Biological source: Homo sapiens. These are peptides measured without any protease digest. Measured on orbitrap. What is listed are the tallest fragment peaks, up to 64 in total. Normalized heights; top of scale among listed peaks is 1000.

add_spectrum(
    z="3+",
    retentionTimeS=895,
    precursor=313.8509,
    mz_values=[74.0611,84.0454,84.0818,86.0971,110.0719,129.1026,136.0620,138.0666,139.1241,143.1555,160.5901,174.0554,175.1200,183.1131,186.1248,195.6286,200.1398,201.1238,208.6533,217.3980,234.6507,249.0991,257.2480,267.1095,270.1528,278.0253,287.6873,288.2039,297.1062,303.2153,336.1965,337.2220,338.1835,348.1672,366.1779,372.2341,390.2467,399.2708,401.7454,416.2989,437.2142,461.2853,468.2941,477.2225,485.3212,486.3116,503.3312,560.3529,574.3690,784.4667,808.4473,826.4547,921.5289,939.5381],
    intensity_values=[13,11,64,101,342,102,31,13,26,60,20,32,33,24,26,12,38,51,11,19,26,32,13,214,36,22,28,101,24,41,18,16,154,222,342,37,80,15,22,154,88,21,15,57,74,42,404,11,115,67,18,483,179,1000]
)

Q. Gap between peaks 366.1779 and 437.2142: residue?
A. Between the peaks lies a gap of 71.0363, matching alanine (A), for which the residue mass is 71.0371.

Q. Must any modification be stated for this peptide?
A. Negative.

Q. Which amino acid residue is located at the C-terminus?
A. L/I, leucine or isoleucine.

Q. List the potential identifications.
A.
1) HEVASKRI	0.99

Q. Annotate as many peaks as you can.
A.
m/z 288.20: y(2)
m/z 416.30: y(3)
m/z 208.65: y(3)++
m/z 503.33: y(4)
m/z 574.37: y(5)
m/z 287.69: y(5)++
m/z 337.22: y(6)++
m/z 401.75: y(7)++
m/z 267.11: b(2)
m/z 366.18: b(3)
m/z 437.21: b(4)
m/z 808.45: b(7)
m/z 399.27: y(3)-NH3
m/z 200.14: y(3)-NH3++
m/z 485.32: y(4)-H2O
m/z 784.47: y(7)-H2O
m/z 249.10: b(2)-H2O
m/z 348.17: b(3)-H2O
m/z 338.18: a(3)
m/z 939.54: precursor
m/z 372.23: internal SKR
m/z 84.05: E-H2O immonium
m/z 84.08: K-NH3 immonium
m/z 86.10: L/I immonium
m/z 110.07: H immonium